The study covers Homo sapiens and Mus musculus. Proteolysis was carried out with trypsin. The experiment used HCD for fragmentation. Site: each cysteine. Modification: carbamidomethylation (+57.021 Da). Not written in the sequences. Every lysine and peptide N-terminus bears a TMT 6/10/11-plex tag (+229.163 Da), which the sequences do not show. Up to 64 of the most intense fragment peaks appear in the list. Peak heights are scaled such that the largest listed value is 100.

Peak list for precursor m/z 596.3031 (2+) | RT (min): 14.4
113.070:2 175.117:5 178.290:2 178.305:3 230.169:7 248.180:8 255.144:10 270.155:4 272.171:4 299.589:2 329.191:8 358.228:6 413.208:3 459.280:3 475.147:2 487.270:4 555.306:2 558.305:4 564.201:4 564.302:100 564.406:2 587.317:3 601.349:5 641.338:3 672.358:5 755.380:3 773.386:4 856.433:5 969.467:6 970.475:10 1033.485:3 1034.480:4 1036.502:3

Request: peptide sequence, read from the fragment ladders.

The uncharged mass of the precursor at m/z 596.3031 (2+) is 1190.592 Da.

Starting from a proton (1.007), the b series reads from the N-terminus:
b1 358.228: +357.221 = Q with the terminal +229.16
b2 487.270: +129.042 = E
b3 558.305: +71.035 = A
b4 672.358: +114.053 = N
b5 773.386: +101.028 = T
From the last b ion up to MH+ less water: 400.20 = a gap that this step does not resolve

From these steps alone: QEANT(400.20 Da).

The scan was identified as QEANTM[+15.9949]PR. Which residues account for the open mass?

M[+15.9949]PR weighs 400.189, for the gap of 400.20.
Calculated mass 1190.592 Da; observed 1190.592 Da.

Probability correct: 99%
Fragment assignments:
175.12 → y1
230.17 → cleaved tag
255.14 → y2-NH3
272.17 → y2
358.23 → b1
459.28 → a2
487.27 → b2
558.31 → b3
564.30 → p-CH4SO(2+)
641.34 → y6-CH4SO
672.36 → b4
755.38 → b5-H2O
773.39 → b5
856.43 → b6-CH4SO